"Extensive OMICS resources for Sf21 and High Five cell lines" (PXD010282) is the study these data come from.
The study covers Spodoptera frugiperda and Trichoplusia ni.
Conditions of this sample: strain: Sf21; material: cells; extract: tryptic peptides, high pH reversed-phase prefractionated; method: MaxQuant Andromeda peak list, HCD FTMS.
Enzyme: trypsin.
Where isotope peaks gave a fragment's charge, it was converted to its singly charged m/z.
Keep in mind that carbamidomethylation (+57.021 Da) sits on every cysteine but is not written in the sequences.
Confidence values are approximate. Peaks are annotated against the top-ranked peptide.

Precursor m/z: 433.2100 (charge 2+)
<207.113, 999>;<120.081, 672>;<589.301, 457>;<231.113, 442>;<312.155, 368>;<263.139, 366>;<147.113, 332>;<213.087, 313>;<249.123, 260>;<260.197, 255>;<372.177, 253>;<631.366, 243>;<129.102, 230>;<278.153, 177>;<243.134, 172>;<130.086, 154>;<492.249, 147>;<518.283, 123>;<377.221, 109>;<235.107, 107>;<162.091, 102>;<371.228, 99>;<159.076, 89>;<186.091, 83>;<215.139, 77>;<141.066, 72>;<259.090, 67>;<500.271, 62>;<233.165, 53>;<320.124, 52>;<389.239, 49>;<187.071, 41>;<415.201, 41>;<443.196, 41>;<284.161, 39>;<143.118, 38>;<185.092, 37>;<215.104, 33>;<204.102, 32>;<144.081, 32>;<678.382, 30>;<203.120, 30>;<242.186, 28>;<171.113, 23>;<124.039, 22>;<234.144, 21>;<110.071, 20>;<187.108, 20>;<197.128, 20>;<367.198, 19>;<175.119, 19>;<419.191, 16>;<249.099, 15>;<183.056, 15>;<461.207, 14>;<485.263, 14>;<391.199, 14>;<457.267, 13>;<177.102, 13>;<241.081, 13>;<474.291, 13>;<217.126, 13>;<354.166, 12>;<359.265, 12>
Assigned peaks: 147.11 is y1 +K; 278.15 is y2 +M; 377.22 is y3 +V; 492.25 is y4 +D; 589.30 is y5 +P; 129.10 is y1-H2O; 130.09 is y1-NH3; 249.12 is a2; 312.16 is internal PDV; 443.20 is internal PDVM; 120.08 is imm F
Best match: EFPDVMK - almost certain
Modifications: none; Molecular formula: C39H60N8O12S; Precursor mass error: +0.4 ppm; Explained intensity: 38%; Cleavages seen: 5 of 6; Neutral mass: 864.405 Da